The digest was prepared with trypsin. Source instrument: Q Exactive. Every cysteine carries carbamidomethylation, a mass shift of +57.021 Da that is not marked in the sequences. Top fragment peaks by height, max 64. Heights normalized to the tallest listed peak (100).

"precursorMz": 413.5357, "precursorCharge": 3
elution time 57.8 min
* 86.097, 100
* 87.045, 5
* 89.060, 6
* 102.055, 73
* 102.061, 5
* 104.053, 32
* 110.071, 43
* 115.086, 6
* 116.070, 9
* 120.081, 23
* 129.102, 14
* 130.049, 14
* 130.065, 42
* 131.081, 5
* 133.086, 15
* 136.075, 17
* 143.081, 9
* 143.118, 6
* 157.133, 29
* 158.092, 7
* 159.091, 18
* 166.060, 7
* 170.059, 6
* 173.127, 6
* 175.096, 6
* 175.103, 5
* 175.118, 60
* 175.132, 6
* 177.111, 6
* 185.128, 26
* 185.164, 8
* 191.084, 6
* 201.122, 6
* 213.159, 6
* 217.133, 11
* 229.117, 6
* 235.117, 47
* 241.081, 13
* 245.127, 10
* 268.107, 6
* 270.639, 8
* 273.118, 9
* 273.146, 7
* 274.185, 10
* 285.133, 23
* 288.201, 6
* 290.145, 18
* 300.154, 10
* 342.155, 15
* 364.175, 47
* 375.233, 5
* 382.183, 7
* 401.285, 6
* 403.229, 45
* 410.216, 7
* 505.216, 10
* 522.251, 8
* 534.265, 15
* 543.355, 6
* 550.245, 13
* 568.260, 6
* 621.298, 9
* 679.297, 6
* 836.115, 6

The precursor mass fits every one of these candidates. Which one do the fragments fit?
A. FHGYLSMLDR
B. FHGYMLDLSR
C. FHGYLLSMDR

The peptide is FHGYLSMLDR (A).

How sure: almost certain, 99%
What each peak is: y1 +R at 175.12, y2 +D at 290.15, y3 +L at 403.23, y4 +M at 534.27, y5 +S at 621.30, b2 +FH at 285.13, b3 +G at 342.16, b4 +Y at 505.22, y1-NH3 at 158.09, y2-NH3 at 273.12, internal-LS-CO at 173.13, internal-LS at 201.12, internal-LD at 229.12, Imm-L/I at 86.10, Imm-M at 104.05, Imm-H at 110.07, Imm-F at 120.08, Imm-Y at 136.08